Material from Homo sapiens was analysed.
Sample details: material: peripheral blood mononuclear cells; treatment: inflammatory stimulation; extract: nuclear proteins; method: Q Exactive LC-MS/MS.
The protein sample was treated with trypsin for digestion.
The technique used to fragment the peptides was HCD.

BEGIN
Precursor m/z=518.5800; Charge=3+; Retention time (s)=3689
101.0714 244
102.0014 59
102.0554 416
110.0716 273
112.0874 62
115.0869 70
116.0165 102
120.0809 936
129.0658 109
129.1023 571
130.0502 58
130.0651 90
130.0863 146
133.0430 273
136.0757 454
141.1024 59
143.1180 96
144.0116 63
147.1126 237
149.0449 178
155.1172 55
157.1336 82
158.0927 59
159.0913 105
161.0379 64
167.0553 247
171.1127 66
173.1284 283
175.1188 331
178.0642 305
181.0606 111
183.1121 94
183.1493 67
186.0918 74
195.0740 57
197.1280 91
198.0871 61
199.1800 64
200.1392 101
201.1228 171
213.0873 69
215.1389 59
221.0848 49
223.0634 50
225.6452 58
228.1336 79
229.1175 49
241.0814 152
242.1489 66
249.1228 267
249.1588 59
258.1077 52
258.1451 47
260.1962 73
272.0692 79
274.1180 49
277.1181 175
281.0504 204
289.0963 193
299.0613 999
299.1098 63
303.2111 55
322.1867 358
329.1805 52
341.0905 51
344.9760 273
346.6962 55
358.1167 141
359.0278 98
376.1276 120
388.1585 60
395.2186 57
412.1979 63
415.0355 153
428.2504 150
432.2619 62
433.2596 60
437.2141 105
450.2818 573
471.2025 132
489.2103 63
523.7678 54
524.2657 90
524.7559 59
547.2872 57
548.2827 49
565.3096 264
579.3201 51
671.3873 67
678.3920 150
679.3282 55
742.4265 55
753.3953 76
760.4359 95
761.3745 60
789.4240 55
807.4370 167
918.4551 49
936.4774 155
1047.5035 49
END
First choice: C[+57.0215]QSLQ[+0.9840]EELDFRK
Assignment confidence: 0.95
Elemental formula: C65H104N18O24S
Theoretical neutral mass: 1552.7192 Da
Explained intensity: 38%
Backbone bonds with an ion: 10 of 11
Protein's organism: Homo sapiens
Residues whose order the peaks leave open: C1-Q2
Fragment matches: 120.0809 immonium F | 450.2818 y3 | 129.1023 y1-H2O | 102.0554 immonium E | 133.0430 a1 | 565.3096 y4 | 101.0714 immonium Q | 147.1126 y1 | 289.0963 b2 | 807.4370 y6 | 936.4774 y7 | 678.3920 y5 | 130.0863 y1-NH3 | 358.1167 b3-H2O | 471.2025 b4-H2O | 376.1276 b3 | 272.0692 b2-NH3 | 489.2103 b4 | 112.0874 immonium R-NH3 | 433.2596 y3-NH3 | 524.7559 y8-NH3++ | 225.6452 y3++ | 395.2186 y6-H2O++ | 789.4240 y6-H2O | 303.2111 y2 | 329.1805 int(QSL) | 548.2827 y4-NH3 | 1047.5035 y8-H2O